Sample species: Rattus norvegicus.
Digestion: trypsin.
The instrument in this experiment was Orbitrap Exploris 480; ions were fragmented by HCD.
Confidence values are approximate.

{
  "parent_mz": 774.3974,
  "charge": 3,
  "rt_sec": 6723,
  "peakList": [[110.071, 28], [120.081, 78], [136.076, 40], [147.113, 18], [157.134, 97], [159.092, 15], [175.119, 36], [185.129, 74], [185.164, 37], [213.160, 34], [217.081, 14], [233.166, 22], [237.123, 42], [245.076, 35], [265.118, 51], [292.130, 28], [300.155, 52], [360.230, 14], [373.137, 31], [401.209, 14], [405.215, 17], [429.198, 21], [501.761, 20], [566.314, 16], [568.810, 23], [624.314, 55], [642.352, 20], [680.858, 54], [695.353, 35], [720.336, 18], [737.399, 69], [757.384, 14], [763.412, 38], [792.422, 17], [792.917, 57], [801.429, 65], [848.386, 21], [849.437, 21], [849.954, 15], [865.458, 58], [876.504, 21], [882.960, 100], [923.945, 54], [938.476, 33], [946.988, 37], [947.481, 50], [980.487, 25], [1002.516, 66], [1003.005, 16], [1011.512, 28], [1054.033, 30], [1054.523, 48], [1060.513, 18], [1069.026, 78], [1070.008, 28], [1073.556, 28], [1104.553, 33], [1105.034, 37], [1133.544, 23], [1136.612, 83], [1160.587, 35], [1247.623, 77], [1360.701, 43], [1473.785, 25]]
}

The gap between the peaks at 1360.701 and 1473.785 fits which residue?
Gap 113.084: leucine or isoleucine (L/I), residue mass 113.084.

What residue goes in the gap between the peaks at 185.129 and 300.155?
The spacing comes out at 115.026. That corresponds to aspartate (D), residue mass 115.027.

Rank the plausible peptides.
LADEQYQLLSSAHAVEMFLR
P(correct): 0.99
Next best: none

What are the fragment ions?
175.119 -> y(1) | 566.314 -> y(4) | 695.353 -> y(5) | 865.458 -> y(7) | 1002.516 -> y(8) | 501.761 -> y(8)^2 | 1073.556 -> y(9) | 1160.587 -> y(10) | 1247.623 -> y(11) | 624.314 -> y(11)^2 | 1360.701 -> y(12) | 680.858 -> y(12)^2 | 1473.785 -> y(13) | 737.399 -> y(13)^2 | 801.429 -> y(14)^2 | 882.960 -> y(15)^2 | 946.988 -> y(16)^2 | 1011.512 -> y(17)^2 | 1069.026 -> y(18)^2 | 1104.553 -> y(19)^2 | 185.129 -> b(2) | 300.155 -> b(3) | 429.198 -> b(4) | 848.386 -> b(7) | 792.422 -> y(14)-H2O^2 | 792.917 -> y(14)-NH3^2 | 938.476 -> y(16)-NH3^2 | 1003.005 -> y(17)-NH3^2 | 1060.513 -> y(18)-NH3^2 | 720.336 -> b(13)-NH3^2 | 157.134 -> a(2) | 217.081 -> internal DE-CO | 245.076 -> internal DE | 292.130 -> internal QY | 373.137 -> internal DEQ | 405.215 -> internal YQL | 110.071 -> imm. H | 120.081 -> imm. F | 136.076 -> imm. Y